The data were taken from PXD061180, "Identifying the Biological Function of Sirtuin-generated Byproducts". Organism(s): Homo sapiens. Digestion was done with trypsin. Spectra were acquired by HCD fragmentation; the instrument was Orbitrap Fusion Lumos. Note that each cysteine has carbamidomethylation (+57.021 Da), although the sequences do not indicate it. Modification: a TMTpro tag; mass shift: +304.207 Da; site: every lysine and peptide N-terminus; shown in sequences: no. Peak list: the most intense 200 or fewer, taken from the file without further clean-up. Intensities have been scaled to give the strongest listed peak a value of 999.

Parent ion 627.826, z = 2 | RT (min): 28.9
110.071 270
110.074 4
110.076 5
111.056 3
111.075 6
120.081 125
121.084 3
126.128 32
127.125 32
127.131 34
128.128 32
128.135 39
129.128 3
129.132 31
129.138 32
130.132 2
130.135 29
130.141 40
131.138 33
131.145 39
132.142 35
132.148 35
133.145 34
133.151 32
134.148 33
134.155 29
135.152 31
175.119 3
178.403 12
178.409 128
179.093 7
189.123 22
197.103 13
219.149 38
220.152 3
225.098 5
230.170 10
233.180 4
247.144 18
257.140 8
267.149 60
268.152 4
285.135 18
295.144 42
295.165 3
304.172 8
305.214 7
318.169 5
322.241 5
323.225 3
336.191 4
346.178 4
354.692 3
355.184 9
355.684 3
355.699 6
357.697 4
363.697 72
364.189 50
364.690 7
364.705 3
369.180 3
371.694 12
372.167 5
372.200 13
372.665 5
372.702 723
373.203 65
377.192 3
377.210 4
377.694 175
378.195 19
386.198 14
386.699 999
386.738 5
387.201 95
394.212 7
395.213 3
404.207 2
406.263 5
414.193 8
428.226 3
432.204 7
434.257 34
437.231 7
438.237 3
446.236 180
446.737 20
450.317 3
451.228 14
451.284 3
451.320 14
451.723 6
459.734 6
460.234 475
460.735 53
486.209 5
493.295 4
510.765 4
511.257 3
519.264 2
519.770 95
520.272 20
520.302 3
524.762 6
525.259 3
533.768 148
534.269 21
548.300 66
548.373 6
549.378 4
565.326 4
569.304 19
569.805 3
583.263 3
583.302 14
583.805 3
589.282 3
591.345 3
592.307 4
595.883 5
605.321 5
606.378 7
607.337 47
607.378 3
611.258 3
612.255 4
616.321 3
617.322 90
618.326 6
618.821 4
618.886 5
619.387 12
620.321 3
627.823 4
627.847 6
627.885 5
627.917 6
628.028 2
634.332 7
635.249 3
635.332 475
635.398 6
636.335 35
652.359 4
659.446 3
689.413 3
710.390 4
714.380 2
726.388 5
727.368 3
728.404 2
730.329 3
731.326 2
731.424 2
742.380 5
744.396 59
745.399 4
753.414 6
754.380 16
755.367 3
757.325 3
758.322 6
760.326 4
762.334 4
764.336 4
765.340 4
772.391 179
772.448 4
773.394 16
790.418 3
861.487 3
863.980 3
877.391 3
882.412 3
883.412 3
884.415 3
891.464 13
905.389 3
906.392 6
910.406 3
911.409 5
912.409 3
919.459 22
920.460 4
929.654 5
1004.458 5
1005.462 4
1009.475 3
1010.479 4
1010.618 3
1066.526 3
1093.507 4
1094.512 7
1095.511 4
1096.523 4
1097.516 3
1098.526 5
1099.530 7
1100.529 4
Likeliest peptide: ENSHFFVA - 99%
Bond coverage: 7 of 7; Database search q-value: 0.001; Protein match: Tubulin-specific chaperone C (TBCC, Q15814); Species: Homo sapiens
Fragment annotation:
189.123,y2
336.191,y3
620.321,y5
434.257,b1
548.300,b2
635.332,b3
772.391,b4
386.699,b4++
919.459,b5
460.234,b5++
1066.526,b6
533.768,b6++
583.302,b7++
617.322,b3-H2O
754.380,b4-H2O
755.367,b4-NH3
377.694,b4-H2O++
451.228,b5-H2O++
451.723,b5-NH3++
524.762,b6-H2O++
406.263,a1
520.302,a2
607.337,a3
744.396,a4
891.464,a5
627.823,precursor++
197.103,internal SH-CO
219.149,internal FV-CO
225.098,internal SH
247.144,internal FV
257.140,internal HF-CO
267.149,internal FF-CO
285.135,internal HF
295.144,internal FF
372.167,internal SHF
394.212,internal FFV
432.204,internal HFF
486.209,internal NSHF
110.071,imm(H)
120.081,imm(F)
305.214,intact tag
126.128,tag reporter
127.125,tag reporter
127.131,tag reporter
128.128,tag reporter
128.135,tag reporter
129.128,tag reporter
129.132,tag reporter
129.138,tag reporter
130.132,tag reporter
130.135,tag reporter
130.141,tag reporter
131.138,tag reporter
131.145,tag reporter
132.142,tag reporter
132.148,tag reporter
133.145,tag reporter
133.151,tag reporter
134.148,tag reporter
134.155,tag reporter
135.152,tag reporter
121.084,imm(F) 13C
220.152,internal FV-CO 13C
268.152,internal FF-CO 13C
378.195,b4-H2O++ 13C
387.201,b4++ 13C
395.213,internal FFV 13C
460.735,b5++ 13C
525.259,b6-H2O++ 13C
534.269,b6++ 13C
583.805,b7++ 13C
618.326,b3-H2O 13C
636.335,b3 13C
745.399,a4 13C
773.394,b4 13C
920.460,b5 13C